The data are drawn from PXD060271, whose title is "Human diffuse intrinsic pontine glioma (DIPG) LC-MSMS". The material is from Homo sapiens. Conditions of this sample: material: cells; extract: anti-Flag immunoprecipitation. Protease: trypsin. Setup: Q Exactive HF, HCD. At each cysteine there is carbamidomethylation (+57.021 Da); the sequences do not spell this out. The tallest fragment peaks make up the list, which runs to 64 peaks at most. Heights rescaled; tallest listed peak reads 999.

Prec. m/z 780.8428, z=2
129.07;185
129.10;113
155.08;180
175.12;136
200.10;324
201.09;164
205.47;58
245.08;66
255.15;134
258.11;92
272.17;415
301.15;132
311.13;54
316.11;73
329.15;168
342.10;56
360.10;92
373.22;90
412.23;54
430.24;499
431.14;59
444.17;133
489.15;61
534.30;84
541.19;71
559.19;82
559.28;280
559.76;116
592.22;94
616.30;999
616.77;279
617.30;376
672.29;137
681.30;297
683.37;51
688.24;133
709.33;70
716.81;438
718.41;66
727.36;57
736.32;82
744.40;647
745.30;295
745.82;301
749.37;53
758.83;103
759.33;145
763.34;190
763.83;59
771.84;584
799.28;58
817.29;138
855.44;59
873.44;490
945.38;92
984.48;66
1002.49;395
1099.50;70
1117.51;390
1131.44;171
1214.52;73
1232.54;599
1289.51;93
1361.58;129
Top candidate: AGAEDDEEKGEGTPR
Conf.: very high, 99%
Alternative assignments: none
PTMs: none | Calculated monoisotopic mass: 1559.6700 Da | Backbone bonds with an ion: 13 of 14 | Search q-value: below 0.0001 | Organism: Homo sapiens | Observed mass: 1559.671 Da
Explained peaks: 129.07 is b2; 175.12 is y1; 200.10 is b3; 201.09 is internal-AE; 245.08 is internal-ED; 255.15 is y2-17; 258.11 is internal-GAE; 272.17 is y2; 301.15 is a4; 311.13 is b4-18; 316.11 is internal-AED; 329.15 is b4; 360.10 is internal-EDD; 373.22 is y3; 412.23 is y4-18; 430.24 is y4; 431.14 is internal-AEDD; 444.17 is b5; 489.15 is internal-EDDE; 541.19 is b6-18; 559.28 is y5; 616.30 is y6; 616.77 is y11^2; 672.29 is y12-18^2; 681.30 is y12^2; 688.24 is b7; 716.81 is y13^2; 736.32 is y14-18^2; 744.40 is y7; 771.84 is p-18^2; 799.28 is b8-18; 817.29 is b8; 855.44 is y8-18; 873.44 is y8; 945.38 is b9; 984.48 is y9-18; 1002.49 is y9; 1099.50 is y10-18; 1117.51 is y10; 1131.44 is b11; 1214.52 is y11-18; 1232.54 is y11; 1289.51 is b13; 1361.58 is y12